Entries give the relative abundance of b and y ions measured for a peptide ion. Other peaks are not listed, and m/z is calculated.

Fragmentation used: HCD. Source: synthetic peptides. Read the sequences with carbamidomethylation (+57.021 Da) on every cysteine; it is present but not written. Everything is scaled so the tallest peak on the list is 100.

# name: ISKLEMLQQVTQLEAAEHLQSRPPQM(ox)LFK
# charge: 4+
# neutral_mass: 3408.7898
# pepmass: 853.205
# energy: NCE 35
mz | I(rel) % | assignment
----- | ----- | -----
147.113 | 52 | y1
201.123 | 93 | b2
294.181 | 39 | y2
329.218 | 27 | b3
442.302 | 29 | b4
536.297 | 31 | b9(2+)
560.303 | 21 | y9(2+)
571.345 | 32 | b5
680.874 | 23 | y11(2+)
702.385 | 89 | b6
747.388 | 23 | y19(3+)
749.403 | 30 | y12(2+)
813.925 | 23 | y13(2+)
815.470 | 56 | b7
849.443 | 67 | y14(2+)
876.465 | 91 | y7
884.962 | 60 | y15(2+)
943.528 | 43 | b8
949.483 | 81 | y16(2+)
1006.025 | 92 | y17(2+)
1070.054 | 35 | y18(2+)
1070.565 | 51 | y27(3+)
1071.587 | 52 | b9
1088.569 | 71 | b28(3+)
1120.578 | 100 | y19(2+)
1247.656 | 42 | y10

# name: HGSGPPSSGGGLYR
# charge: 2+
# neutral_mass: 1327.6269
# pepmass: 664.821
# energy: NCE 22
mz | I(rel) % | assignment
----- | ----- | -----
175.119 | 11 | y1
195.088 | 100 | b2
282.120 | 32 | b3
339.141 | 25 | b4
495.754 | 19 | y10(2+)
524.265 | 12 | y11(2+)
596.291 | 37 | y13(2+)
709.363 | 7 | y7
893.448 | 12 | y9
990.500 | 31 | y10
1047.522 | 40 | y11
1134.554 | 99 | y12
1154.522 | 11 | b13
1191.575 | 42 | y13

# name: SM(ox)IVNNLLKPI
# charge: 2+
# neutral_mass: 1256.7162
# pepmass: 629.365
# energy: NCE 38
mz | I(rel) % | assignment
----- | ----- | -----
132.102 | 4 | y1
229.155 | 100 | y2
235.075 | 84 | b2
348.159 | 27 | b3
357.250 | 17 | y3
447.227 | 4 | b4
675.313 | 3 | b6
788.397 | 4 | b7
811.504 | 2 | y7
910.572 | 3 | y8
1023.656 | 2 | y9

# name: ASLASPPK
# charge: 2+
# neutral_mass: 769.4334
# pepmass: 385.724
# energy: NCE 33
mz | I(rel) % | assignment
----- | ----- | -----
147.113 | 55 | y1
159.076 | 37 | b2
244.166 | 29 | y2
341.218 | 100 | y3
428.250 | 37 | y4
499.287 | 43 | y5
612.372 | 36 | y6
699.404 | 17 | y7

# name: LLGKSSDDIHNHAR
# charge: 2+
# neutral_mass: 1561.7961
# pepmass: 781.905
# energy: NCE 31
mz | I(rel) % | assignment
----- | ----- | -----
175.119 | 10 | y1
227.175 | 9 | b2
246.156 | 8 | y2
284.197 | 3 | b3
383.215 | 12 | y3
412.292 | 7 | b4
497.258 | 21 | y4
499.324 | 12 | b5
576.263 | 14 | y10(2+)
586.356 | 5 | b6
634.317 | 31 | y5
640.311 | 21 | y11(2+)
668.821 | 100 | y12(2+)
701.383 | 11 | b7
725.363 | 39 | y13(2+)
747.401 | 30 | y6
816.410 | 10 | b8
862.428 | 20 | y7
929.494 | 5 | b9
977.455 | 13 | y8
1064.487 | 32 | y9
1066.553 | 10 | b10
1151.519 | 80 | y10
1180.596 | 4 | b11
1279.614 | 3 | y11
1317.655 | 4 | b12
1336.635 | 25 | y12
1388.692 | 5 | b13

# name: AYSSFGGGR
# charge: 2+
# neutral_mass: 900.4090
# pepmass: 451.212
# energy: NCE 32
mz | I(rel) % | assignment
----- | ----- | -----
175.119 | 4 | y1
232.140 | 1 | y2
235.108 | 20 | b2
247.130 | 2 | y5(2+)
289.162 | 4 | y3
290.646 | 1 | y6(2+)
322.140 | 4 | b3
346.183 | 28 | y4
415.693 | 1 | y8(2+)
493.252 | 22 | y5
580.284 | 27 | y6
667.316 | 100 | y7
830.379 | 3 | y8

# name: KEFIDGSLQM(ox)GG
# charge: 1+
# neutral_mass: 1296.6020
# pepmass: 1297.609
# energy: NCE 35
mz | I(rel) % | assignment
----- | ----- | -----
133.061 | 3 | y2
258.145 | 26 | b2
280.096 | 31 | y3
405.213 | 29 | b3
408.155 | 28 | y4
518.297 | 38 | b4
521.239 | 7 | y5
608.271 | 2 | y6
633.324 | 100 | b5
665.292 | 8 | y7
690.346 | 18 | b6
777.378 | 60 | b7
780.319 | 6 | y8
890.462 | 63 | b8
893.403 | 3 | y9
1018.520 | 48 | b9
1040.472 | 2 | y10
1165.556 | 7 | b10
1222.577 | 3 | b11

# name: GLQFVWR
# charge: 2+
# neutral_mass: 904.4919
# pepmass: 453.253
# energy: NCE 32
mz | I(rel) % | assignment
----- | ----- | -----
171.113 | 26 | b2
175.119 | 29 | y1
299.171 | 12 | b3
304.171 | 1 | y4(2+)
361.198 | 49 | y2
368.200 | 1 | y5(2+)
446.240 | 2 | b4
460.267 | 40 | y3
607.335 | 100 | y4
735.394 | 69 | y5

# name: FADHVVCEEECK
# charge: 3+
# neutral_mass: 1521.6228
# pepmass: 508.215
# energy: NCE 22
mz | I(rel) % | assignment
----- | ----- | -----
147.113 | 4 | y1
218.597 | 1 | y3(2+)
219.113 | 14 | b2
236.103 | 1 | b4(2+)
283.118 | 2 | y4(2+)
285.637 | 10 | b5(2+)
307.143 | 14 | y2
335.171 | 20 | b6(2+)
347.639 | 3 | y5(2+)
415.187 | 27 | b7(2+)
427.655 | 38 | y6(2+)
436.186 | 16 | y3
471.199 | 11 | b4
477.189 | 10 | y7(2+)
479.708 | 15 | b8(2+)
526.723 | 1 | y8(2+)
544.229 | 10 | b9(2+)
565.229 | 36 | y4
570.267 | 28 | b5
595.252 | 7 | y9(2+)
608.751 | 4 | b10(2+)
652.766 | 73 | y10(2+)
669.336 | 38 | b6
688.284 | 100 | y11(2+)
694.271 | 47 | y5
829.366 | 9 | b7
854.302 | 42 | y6
953.370 | 10 | y7
958.409 | 6 | b8
1052.439 | 3 | y8
1087.451 | 2 | b9
1216.494 | 1 | b10

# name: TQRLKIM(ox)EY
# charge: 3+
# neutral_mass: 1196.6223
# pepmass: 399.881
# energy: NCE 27
mz | I(rel) % | assignment
----- | ----- | -----
182.081 | 100 | y1
193.611 | 3 | b3(2+)
230.114 | 10 | b2
250.153 | 1 | b4(2+)
314.200 | 4 | b5(2+)
370.742 | 15 | b6(2+)
386.215 | 16 | b3
444.260 | 51 | b7(2+)
458.159 | 2 | y3
499.299 | 20 | b4
508.781 | 96 | b8(2+)
548.795 | 22 | y8(2+)
627.394 | 18 | b5
740.478 | 8 | b6

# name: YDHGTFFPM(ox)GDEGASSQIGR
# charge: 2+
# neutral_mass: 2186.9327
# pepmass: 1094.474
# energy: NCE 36
mz | I(rel) % | assignment
----- | ----- | -----
175.119 | 22 | y1
232.140 | 19 | y2
345.224 | 10 | y3
416.156 | 56 | b3
473.178 | 30 | b4
473.283 | 10 | y4
560.315 | 16 | y5
574.226 | 39 | b5
647.347 | 17 | y6
660.796 | 7 | y13(2+)
721.294 | 43 | b6
775.406 | 47 | y8
868.362 | 26 | b7
904.448 | 100 | y9
1019.475 | 9 | y10
1076.497 | 36 | y11
1320.585 | 31 | y13